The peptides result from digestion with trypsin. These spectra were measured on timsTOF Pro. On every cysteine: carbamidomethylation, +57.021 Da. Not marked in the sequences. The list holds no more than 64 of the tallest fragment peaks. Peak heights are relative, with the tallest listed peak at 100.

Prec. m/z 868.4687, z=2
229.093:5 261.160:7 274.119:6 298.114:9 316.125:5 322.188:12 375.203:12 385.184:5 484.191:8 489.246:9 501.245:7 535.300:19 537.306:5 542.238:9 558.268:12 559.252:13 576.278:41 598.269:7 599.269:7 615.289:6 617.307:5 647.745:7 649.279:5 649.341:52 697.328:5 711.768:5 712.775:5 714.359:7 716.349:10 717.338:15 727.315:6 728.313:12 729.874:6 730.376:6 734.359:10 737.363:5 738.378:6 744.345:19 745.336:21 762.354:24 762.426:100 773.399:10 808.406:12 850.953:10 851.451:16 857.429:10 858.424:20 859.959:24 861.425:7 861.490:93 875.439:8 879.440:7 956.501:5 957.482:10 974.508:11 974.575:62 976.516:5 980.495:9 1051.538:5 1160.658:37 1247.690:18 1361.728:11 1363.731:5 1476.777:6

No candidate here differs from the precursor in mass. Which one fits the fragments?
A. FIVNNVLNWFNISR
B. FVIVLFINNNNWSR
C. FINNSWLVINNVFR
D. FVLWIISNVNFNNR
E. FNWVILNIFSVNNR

Best fit: C
Matching b and y ions: 2 for A, 0 for B, 16 for C, 0 for D and 0 for E.

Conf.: secure, 99%
Matched peaks: 229.093 is internal-NN; 261.160 is b2; 274.119 is internal-SW; 298.114 is internal-NNS-H2O; 316.125 is internal-NNS; 322.188 is y2; 375.203 is b3; 489.246 is b4; 501.245 is internal-NSWL; 535.300 is y4; 558.268 is b5-H2O; 559.252 is b5-NH3; 576.278 is b5; 649.341 is y5; 729.874 is y12-NH3++; 730.376 is y12-NH3++ isotope; 734.359 is a6; 744.345 is b6-H2O; 745.336 is b6-NH3; 762.354 is b6; 762.426 is y6; 857.429 is b7-H2O; 859.959 is precursor-NH3++; 861.490 is y7; 875.439 is b7; 956.501 is b8-H2O; 957.482 is b8-NH3; 974.508 is b8; 974.575 is y8; 1160.658 is y9; 1247.690 is y10; 1361.728 is y11